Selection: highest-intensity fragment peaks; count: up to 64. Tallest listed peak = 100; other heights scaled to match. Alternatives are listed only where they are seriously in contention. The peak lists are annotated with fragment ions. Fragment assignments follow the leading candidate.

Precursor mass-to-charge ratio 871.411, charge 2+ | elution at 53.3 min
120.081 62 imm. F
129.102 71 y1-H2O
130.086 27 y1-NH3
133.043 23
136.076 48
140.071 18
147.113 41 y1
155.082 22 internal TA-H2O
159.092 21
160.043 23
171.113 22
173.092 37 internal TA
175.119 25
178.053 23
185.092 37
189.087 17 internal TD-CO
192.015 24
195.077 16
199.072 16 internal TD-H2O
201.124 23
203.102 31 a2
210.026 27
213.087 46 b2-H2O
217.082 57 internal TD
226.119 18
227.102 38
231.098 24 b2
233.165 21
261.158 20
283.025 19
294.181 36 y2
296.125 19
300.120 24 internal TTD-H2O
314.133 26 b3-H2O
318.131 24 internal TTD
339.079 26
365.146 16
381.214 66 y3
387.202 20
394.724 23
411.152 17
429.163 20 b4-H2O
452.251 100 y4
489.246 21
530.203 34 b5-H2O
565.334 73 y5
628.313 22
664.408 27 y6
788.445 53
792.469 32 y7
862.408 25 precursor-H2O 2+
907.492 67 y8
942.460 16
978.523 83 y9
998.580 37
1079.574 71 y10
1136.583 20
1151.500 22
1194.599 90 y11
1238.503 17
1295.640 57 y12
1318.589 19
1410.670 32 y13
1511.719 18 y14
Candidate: ETTDTDTADQVIASFK
Estimated confidence: very high, 99%
Chemical formula: C73H116N18O31; Theoretical neutral mass: 1740.8054 Da; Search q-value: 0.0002; Protein match: Alpha-actinin-4 (ACTN4, O43707); Residues: 838-853; Organism: Homo sapiens

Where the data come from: Sample origin: Homo sapiens. Sample details: material: dermis (de-epithelialized skin); extract: 0.5 M sodium chloride (loosely bound ECM fraction). The peptides come from proteins digested with trypsin. The spectra were recorded on Q Exactive.